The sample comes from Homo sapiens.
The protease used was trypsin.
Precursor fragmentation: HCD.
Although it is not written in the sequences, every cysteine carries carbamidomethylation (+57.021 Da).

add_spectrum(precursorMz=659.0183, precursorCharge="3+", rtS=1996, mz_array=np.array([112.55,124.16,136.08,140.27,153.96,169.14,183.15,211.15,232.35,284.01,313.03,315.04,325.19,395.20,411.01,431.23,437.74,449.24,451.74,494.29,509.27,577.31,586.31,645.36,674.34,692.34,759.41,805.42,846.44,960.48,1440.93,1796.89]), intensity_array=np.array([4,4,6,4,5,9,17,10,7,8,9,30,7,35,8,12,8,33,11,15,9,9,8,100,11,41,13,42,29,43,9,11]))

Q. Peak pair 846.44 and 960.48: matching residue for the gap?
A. The peaks are 114.04 apart, matching asparagine (N) with residue mass 114.04.

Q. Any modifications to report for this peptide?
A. Modifications to report: none.

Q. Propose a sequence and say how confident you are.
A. KRYEDLPINSNPVSSQK (99%)

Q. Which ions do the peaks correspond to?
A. Y immonium 136.08 | int LP-CO 183.15 | int LP 211.15 | int PIN 325.19 | y4-H2O 431.23 | y4 449.24 | b7²⁺ 451.74 | b4 577.31 | y6 645.36 | b5-H2O 674.34 | b5 692.34 | y7 759.41 | b6 805.42 | y8 846.44 | y9 960.48

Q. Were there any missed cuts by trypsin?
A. Count: 2. Location: after K1 and R2.

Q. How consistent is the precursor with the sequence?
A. The error is +8.1 ppm relative to the theoretical m/z of 659.0130.

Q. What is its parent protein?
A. Ankyrin repeat domain-containing protein 36A (ANKRD36, A6QL64), residues 255 to 271.